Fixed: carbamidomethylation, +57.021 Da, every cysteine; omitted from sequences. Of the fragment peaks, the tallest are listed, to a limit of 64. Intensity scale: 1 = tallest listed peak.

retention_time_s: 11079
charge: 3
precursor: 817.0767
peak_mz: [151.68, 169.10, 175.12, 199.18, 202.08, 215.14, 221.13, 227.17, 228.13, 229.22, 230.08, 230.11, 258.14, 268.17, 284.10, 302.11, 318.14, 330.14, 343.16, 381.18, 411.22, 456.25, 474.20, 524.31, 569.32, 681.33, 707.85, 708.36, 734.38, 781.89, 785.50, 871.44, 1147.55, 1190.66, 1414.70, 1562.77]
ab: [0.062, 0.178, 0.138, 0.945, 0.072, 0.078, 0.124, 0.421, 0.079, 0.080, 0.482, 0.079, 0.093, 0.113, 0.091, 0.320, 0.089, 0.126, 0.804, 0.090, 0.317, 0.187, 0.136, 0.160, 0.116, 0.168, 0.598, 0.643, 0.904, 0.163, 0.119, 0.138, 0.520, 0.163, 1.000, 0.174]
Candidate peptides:
  LIDNLMSTFPAVFEHPAYQQK (90%)
PTMs: none; Chemical formula: C113H169N27O32S; Calculated mass: 2448.2148 Da; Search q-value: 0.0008; Protein match: endopeptidase La (PA4576, Q9HVK8); Protein positions: 125-145; Organism: Pseudomonas aeruginosa
Assigned peaks: [(1414.70, "y12"), (199.18, "a2"), (734.38, "y6"), (343.16, "int(IDN)"), (1147.55, "y9"), (230.08, "int(DN)"), (227.17, "b2"), (456.25, "b4"), (169.10, "int(PA)"), (681.33, "int(PAVFEH)"), (871.44, "y7"), (474.20, "int(DNLM)"), (569.32, "b5"), (268.17, "int(PAV)"), (258.14, "y2-NH3"), (228.13, "int(NL)"), (202.08, "int(DN-CO)")]

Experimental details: Biological source: Pseudomonas aeruginosa PAO1. Recorded for this sample: material: cells; medium: M9 minimal medium; time: 16 h (mid-log phase). Digestion: trypsin. Data were collected on Q Exactive.